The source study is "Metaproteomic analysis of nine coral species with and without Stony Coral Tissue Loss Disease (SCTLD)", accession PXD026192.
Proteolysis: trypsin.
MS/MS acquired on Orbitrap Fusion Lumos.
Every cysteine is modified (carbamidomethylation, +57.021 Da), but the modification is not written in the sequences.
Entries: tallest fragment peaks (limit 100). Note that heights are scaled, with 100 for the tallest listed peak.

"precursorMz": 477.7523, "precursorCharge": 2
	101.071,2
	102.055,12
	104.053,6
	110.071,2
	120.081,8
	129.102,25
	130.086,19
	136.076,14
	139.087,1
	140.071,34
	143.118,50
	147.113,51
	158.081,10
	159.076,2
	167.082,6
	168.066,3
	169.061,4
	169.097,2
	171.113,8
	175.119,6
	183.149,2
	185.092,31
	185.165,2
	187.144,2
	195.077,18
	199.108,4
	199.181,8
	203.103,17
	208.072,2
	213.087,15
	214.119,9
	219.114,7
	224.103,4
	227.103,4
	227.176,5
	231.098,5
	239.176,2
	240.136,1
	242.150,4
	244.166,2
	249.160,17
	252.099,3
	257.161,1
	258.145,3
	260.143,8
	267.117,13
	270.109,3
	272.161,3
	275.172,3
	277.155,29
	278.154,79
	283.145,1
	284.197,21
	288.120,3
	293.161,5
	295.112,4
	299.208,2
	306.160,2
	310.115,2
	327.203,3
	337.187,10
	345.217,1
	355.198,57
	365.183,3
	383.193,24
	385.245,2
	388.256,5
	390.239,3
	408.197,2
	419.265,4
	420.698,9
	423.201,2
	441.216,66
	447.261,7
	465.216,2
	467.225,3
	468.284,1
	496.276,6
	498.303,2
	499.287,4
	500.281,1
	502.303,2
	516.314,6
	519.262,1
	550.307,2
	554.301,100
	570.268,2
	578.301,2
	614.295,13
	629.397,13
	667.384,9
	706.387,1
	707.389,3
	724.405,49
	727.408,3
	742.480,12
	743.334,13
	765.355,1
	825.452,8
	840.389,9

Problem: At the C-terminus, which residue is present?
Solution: Lysine, symbol K.

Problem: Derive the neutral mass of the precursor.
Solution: That works out to 953.490 Da: (m/z − 1.00728) × 2.

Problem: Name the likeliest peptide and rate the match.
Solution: {"ETGILYMK": "high"}

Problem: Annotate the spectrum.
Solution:
- y1, 147.113
- y2, 278.154
- y3, 441.216
- y4, 554.301
- y5, 667.384
- y6, 724.405
- y7, 825.452
- b2, 231.098
- b3, 288.120
- y1-H2O, 129.102
- y1-NH3, 130.086
- y2-H2O, 260.143
- b2-H2O, 213.087
- b3-H2O, 270.109
- b4-H2O, 383.193
- b5-H2O, 496.276
- a1, 102.055
- a2, 203.103
- internal GI-CO, 143.118
- internal TG, 159.076
- internal GI, 171.113
- internal IL-CO, 199.181
- internal IL, 227.176
- internal LY-CO, 249.160
- internal YM-CO, 267.117
- internal TGI, 272.161
- internal LY, 277.155
- internal GIL, 284.197
- internal YM, 295.112
- internal TGIL, 385.245
- internal ILY, 390.239
- internal LYM, 408.197
- internal GILY, 447.261
- M immonium, 104.053
- Y immonium, 136.076